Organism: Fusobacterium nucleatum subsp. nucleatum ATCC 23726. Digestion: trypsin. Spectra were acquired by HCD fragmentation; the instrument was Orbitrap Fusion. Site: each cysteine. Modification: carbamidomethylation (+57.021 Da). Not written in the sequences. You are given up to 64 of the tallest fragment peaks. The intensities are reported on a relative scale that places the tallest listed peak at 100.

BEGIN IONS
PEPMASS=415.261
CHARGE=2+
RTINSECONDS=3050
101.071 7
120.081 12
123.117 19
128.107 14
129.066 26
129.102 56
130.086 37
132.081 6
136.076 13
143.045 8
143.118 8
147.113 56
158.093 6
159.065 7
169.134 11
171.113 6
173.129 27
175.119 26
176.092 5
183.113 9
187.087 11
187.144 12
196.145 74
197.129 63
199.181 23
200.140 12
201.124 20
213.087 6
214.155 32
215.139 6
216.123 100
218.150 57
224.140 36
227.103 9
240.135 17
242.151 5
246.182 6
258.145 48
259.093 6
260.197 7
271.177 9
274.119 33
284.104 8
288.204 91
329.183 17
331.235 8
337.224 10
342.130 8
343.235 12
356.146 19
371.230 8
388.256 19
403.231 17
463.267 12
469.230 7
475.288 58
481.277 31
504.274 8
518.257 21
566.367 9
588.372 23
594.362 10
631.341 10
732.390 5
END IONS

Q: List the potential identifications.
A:
1. QIISGLAK	99%

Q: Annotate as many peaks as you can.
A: a1 101.071 | y1-H2O 129.102 | y1-NH3 130.086 | y1 147.113 | y2-H2O 200.140 | y2-NH3 201.124 | a2 214.155 | y2 218.150 | b2-H2O 224.140 | ISG-H2O internal 240.135 | b2 242.151 | ISG internal 258.145 | SGLA internal 329.183 | y3 331.235 | b3-H2O 337.224 | y4-NH3 371.230 | y4 388.256 | y5 475.288 | b5-H2O 481.277 | y6 588.372 | b6-H2O 594.362

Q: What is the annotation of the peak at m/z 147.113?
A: The signal at m/z 147.113 corresponds to y1, namely the last residue (K), charge 1+.